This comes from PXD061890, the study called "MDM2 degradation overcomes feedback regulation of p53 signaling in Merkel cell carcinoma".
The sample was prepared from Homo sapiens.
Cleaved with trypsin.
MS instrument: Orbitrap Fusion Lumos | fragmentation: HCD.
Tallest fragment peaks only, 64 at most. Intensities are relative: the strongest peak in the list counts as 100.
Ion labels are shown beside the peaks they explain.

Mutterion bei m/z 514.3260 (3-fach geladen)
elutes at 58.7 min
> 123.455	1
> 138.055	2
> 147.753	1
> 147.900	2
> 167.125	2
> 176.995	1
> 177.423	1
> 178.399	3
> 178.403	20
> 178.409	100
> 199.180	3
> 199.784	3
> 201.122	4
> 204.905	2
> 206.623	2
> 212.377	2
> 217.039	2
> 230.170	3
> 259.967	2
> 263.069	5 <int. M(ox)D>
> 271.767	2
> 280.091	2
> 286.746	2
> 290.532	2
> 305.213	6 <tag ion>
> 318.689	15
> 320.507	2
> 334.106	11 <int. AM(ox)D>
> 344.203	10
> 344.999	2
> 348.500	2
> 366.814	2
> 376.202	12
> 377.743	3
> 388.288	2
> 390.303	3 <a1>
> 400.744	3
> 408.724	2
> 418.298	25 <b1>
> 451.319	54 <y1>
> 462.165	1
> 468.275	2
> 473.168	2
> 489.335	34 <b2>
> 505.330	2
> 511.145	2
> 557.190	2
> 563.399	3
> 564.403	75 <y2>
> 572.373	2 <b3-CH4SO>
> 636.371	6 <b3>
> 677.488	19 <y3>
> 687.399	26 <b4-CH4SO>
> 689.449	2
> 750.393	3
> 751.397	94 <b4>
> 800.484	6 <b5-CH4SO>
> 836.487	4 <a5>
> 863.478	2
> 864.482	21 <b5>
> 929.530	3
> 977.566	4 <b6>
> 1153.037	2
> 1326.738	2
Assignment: (tmtpro)-IAM(ox)DLILK(tmtpro)
Confidence: very high
Alternatives: n/a
Elemental formula: C58[13C]14H127N11[15N]4O18S
Monoisotopic mass: 1539.9555 Da
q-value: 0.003
Source protein: Structural maintenance of chromosomes protein 6 (SMC6, Q96SB8)
Location: 1028-1035
Neutral mass: 1539.956 Da
Order taken from the database: none